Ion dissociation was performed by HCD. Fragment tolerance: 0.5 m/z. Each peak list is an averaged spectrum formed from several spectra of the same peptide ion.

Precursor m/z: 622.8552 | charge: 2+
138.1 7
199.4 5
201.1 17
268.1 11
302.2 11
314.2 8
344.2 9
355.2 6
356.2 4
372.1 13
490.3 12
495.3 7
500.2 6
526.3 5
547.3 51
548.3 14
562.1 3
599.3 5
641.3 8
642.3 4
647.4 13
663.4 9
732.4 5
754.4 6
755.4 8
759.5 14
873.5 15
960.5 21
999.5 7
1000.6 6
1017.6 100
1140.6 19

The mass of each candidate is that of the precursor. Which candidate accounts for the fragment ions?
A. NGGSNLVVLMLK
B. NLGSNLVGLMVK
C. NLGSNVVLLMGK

Option B: NLGSNLVGLMVK.

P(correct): 99%
Assigned peaks: 1017.6 -> y10, 547.3 -> y5, 960.5 -> y9, 873.5 -> y8, 759.5 -> y7, 548.3 -> y5 13C, 372.1 -> b4, 490.3 -> y4, 268.1 -> b3-NH3, 344.2 -> a4, 755.4 -> b8, 355.2 -> b4-NH3, 599.3 -> b6